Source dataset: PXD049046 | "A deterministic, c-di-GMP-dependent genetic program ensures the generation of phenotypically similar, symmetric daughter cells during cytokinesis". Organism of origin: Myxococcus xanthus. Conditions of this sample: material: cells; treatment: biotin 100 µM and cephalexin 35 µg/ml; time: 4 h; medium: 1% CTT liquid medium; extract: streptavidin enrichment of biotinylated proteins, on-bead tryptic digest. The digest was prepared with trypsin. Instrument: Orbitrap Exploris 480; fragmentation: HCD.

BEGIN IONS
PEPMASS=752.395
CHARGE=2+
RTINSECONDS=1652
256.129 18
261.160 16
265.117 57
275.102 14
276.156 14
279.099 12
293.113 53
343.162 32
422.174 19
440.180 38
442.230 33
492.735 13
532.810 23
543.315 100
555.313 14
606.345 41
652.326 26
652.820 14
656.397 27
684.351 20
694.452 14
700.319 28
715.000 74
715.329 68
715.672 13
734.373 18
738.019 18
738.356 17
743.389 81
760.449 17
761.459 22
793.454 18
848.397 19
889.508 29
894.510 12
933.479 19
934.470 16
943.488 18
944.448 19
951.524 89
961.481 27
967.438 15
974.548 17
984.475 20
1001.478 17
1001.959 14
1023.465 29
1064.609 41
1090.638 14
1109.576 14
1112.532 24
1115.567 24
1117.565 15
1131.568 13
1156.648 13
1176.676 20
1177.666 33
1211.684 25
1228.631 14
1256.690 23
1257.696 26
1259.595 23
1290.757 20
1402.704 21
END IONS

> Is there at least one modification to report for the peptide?
The answer is no.

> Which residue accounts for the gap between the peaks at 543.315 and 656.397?
Spacing 113.082 -> leucine or isoleucine (L/I), residue mass 113.084.

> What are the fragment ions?
276.156 → y2
543.315 → y5
656.397 → y6
793.454 → y7
894.510 → y8
951.524 → y9
1064.609 → y10
532.810 → y10++
1211.684 → y11
606.345 → y11++
293.113 → b2
440.180 → b3
848.397 → b7
961.481 → b8
1115.567 → b10
1228.631 → b11
275.102 → b2-H2O
422.174 → b3-H2O
265.117 → a2
933.479 → a8
743.389 → precursor-H2O++
261.160 → FL internal

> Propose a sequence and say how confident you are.
EYFLGTHLPGLEK [99%]

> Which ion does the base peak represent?
For m/z 543.315, the assignment is y5: the last 5 residues (PGLEK), charge 1+.

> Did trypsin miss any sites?
No missed cleavages.

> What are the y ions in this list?
y2, y5, y6, y7, y8, y9, y10 and y11.